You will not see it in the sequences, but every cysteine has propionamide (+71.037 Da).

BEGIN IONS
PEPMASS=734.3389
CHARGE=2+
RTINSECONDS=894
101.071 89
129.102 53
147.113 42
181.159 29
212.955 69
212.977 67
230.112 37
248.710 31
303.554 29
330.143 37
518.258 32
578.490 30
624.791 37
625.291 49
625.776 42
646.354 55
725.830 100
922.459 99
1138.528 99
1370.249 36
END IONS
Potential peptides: {"NSQSEFEKENQK": "90%"}
Calculated mass: 1466.6638 Da | Explained intensity: 65% | Bond coverage: 5 of 11 | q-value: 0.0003 | Neutral mass: 1466.663 Da
Labelled peaks:
725.83: parent-17^2
922.46: y7
1138.53: y9
101.07: imm. Q
646.35: y5
129.10: y1-18
625.29: y10-17^2
147.11: y1
624.79: y10-18^2
330.14: b3
518.26: y4

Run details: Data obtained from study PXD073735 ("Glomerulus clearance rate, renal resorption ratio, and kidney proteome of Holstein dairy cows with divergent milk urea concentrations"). The material is from Bos taurus. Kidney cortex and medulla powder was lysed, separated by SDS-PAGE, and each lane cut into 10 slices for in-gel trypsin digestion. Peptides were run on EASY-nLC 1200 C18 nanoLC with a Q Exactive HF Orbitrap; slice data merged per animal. Conditions of this sample: strain: German Holstein; material: kidney cortex and medulla; medium: total mixed ration, 15% crude protein. Protease: trypsin. Instrument | Q Exactive HF.